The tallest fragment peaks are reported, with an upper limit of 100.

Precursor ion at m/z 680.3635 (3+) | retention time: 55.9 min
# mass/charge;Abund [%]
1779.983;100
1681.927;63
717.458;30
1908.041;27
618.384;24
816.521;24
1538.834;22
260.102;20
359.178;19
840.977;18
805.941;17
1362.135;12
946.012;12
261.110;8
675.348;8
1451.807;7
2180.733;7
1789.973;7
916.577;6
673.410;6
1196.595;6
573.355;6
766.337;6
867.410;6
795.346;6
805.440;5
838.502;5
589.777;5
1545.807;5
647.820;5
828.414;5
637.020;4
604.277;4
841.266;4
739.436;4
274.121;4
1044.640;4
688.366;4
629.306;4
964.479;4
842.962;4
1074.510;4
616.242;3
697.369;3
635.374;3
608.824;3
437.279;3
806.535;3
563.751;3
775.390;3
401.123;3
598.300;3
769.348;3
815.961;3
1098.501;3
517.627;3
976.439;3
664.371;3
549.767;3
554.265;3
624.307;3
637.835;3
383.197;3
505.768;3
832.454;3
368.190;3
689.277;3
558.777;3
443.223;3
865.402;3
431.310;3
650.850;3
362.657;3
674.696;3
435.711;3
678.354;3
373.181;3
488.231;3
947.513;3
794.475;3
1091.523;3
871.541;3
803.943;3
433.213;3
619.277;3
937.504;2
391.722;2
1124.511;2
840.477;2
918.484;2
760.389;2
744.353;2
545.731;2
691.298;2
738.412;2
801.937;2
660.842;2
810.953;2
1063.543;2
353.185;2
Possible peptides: none found
Observed mass: 2038.069 Da

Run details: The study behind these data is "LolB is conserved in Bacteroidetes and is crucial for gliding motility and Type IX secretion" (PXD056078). This sample is of Flavobacterium johnsoniae origin. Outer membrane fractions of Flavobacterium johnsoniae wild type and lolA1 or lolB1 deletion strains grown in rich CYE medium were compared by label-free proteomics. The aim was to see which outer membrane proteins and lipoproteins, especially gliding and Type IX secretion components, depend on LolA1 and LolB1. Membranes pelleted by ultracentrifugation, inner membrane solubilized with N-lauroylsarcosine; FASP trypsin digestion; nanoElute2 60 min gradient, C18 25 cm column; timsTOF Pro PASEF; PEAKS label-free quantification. The proteins underwent trypsin digestion. MS instrument: timsTOF Pro.